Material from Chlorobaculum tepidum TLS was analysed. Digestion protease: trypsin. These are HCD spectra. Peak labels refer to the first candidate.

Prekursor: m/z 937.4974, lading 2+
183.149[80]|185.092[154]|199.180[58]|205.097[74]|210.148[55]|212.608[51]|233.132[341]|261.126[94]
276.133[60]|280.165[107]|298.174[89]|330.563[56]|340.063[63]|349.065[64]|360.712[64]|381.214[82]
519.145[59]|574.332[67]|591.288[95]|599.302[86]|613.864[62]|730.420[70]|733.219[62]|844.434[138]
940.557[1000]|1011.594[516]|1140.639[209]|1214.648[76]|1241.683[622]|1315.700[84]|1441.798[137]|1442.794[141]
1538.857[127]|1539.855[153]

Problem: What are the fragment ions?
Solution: {"y(5)": 574.332, "y(7)": 730.420, "y(9)": 940.557, "y(10)": 1011.594, "y(11)": 1140.639, "y(12)": 1241.683, "y(14)": 1441.798, "y(15)": 1538.857, "b(2)": 205.097, "int PS": 185.092, "int PSI-18": 280.165, "int PSI": 298.174, "int PSITEA": 599.302, "y(14)+i": 1442.794, "y(15)+i": 1539.855}

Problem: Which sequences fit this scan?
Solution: FGMPSITEAPLGVNATLR, 0.99

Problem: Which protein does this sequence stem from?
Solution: Light-independent protochlorophyllide reductase subunit B (bchB, Q9F715), residues 227 to 244.

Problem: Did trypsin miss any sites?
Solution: None were missed.

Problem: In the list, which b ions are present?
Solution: b2.